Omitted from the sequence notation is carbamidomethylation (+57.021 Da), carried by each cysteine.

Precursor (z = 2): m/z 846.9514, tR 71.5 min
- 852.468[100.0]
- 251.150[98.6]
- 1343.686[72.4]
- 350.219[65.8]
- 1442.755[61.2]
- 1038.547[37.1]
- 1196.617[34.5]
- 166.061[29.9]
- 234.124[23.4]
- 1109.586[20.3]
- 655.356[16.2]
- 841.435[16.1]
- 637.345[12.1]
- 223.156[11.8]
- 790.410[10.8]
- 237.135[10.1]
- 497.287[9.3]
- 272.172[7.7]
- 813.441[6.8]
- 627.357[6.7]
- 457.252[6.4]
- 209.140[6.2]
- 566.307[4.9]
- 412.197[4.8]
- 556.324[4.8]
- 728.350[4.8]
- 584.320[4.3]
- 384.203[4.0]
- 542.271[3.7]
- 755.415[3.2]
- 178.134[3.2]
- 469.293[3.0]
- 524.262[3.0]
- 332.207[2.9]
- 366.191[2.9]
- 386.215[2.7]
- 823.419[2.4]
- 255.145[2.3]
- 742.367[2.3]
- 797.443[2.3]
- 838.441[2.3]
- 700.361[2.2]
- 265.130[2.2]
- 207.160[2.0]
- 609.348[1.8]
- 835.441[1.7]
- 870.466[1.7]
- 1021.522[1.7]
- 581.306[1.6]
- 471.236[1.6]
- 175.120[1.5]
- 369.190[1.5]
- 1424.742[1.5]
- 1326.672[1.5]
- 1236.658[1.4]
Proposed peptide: IHVFSAWPQAVANPR (prob. 0.99)
Chemical formula: C79H117N23O19 | Monoisotopic mass: 1691.8896 Da | Mass error: -0.8 ppm | Share of listed intensity explained: 88% | Precursor neutral mass: 1691.888 Da
Labelled peaks: 175.120 y1, 272.172 y2, 386.215 y3, 457.252 y4, 556.324 y5, 627.357 y6, 755.415 y7, 852.468 y8, 1038.547 y9, 1109.586 y10, 1196.617 y11, 1343.686 y12, 1442.755 y13, 790.410 y14 2+, 251.150 b2, 350.219 b3, 497.287 b4, 584.320 b5, 655.356 b6, 841.435 b7, 1236.658 b11, 255.145 y2-NH3, 369.190 y3-NH3, 835.441 y8-NH3, 1021.522 y9-NH3, 1424.742 y13-H2O, 332.207 b3-H2O, 566.307 b5-H2O, 637.345 b6-H2O, 823.419 b7-H2O, 223.156 a2, 469.293 a4, 813.441 a7, 838.441 precursor-NH3 2+, 209.140 int. HV-CO, 237.135 int. HV, 384.203 int. HVF, 412.197 int. WPQ, 471.236 int. HVFS, 581.306 int. PQAVAN

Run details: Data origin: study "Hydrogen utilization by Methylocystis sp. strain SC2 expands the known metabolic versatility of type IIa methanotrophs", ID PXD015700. Species: Methylocystis hydrogenophila. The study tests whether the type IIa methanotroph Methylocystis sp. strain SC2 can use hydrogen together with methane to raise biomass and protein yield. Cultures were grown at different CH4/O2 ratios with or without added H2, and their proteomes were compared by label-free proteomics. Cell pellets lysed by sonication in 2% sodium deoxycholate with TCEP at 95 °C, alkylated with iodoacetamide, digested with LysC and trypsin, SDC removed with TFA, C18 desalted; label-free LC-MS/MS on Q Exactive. Sample conditions: strain: SC2; material: cells. The protease here was trypsin. Mass spectrometer: Q Exactive.